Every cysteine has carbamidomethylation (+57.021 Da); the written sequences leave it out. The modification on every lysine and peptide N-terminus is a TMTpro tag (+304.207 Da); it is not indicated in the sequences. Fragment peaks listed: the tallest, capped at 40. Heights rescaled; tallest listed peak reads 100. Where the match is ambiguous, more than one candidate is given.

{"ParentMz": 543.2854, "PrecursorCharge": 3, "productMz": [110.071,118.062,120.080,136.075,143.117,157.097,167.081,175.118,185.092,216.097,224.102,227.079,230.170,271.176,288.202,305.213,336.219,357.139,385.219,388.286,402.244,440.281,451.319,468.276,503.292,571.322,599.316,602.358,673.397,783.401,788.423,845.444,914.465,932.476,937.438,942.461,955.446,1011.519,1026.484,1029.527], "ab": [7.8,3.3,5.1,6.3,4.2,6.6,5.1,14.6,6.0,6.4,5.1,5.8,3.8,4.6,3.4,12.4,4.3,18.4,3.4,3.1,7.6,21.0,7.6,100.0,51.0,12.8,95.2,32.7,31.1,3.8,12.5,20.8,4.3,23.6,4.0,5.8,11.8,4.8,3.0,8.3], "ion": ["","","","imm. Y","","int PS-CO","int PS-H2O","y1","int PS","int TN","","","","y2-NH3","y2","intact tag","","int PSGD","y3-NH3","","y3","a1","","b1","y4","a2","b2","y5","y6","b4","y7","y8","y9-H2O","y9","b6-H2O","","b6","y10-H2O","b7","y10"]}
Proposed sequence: YMPSGDAVTNIR
Chance of being right: 99%
Elemental formula: C64[13C]7H115N17[15N]2O22S | Bond coverage: 11 of 11 | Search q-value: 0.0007

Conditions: The protease used was trypsin. Which instrument? Orbitrap Exploris 480. Charge deconvolution was applied to those fragments whose charge was readable.